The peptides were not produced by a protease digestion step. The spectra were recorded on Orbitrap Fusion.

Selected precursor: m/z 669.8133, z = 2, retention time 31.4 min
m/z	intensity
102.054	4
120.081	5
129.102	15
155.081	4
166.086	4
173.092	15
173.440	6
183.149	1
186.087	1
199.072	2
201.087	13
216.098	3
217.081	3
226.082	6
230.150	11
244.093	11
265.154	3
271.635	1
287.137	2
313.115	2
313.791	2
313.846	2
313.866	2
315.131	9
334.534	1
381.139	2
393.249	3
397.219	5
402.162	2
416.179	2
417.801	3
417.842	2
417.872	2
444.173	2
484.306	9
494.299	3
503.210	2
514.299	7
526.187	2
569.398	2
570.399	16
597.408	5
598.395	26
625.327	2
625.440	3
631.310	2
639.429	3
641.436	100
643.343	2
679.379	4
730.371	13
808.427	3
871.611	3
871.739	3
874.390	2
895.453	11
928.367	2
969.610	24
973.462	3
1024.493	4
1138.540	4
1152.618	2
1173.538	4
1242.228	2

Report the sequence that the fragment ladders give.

The 2+ precursor ion, m/z 669.8133, has neutral mass 1337.612 Da.

y series, read from the C-terminus, starting from water plus a proton (19.018):
y1 166.086: +147.068 = F
y2 265.154: +99.068 = V
y3 393.249: +128.095 = K
y4 494.299: +101.050 = T
y6 679.379: +185.080 = possibly A + N, or G + Q (order not shown)
y7 808.427: +129.048 = E
y8 895.453: +87.026 = S
y9 1024.493: +129.040 = E
y10 1138.540: +114.047 = N
Remainder from the last y ion to MH+: 200.08 = possibly A + E, or C + P (order not shown)

b series, N-terminal residue first, counted from a proton (1.007):
b2 201.087: +200.080 = possibly A + E, or C + P (order not shown)
b3 315.131: +114.044 = N
b4 444.173: +129.042 = E
b 1173.538: +729.365 = a stretch that the mass alone does not identify
Remaining mass between the last b ion and MH+ - H2O: 147.07 = F

These steps get as far as [200.080]NESE[185.080]TKVF, leaving the gaps open.

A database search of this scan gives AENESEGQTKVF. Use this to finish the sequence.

- AE: calculated 200.080, observed 200.080
- GQ: calculated 185.080, observed 185.080
Whole peptide: calculated 1337.610 Da, measured 1337.612.

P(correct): 0.99
Ions assigned:
Imm-E	102.054
Imm-F	120.081
y1	166.086
a2	173.092
b2	201.087
y2	265.154
a3	287.137
b3	315.131
y3	393.249
internal-SEGQ	402.162
a4	416.179
b4	444.173
y4	494.299
y6	679.379
y7	808.427
y8	895.453
b9-H2O	928.367
y9	1024.493
y10	1138.540
b11	1173.538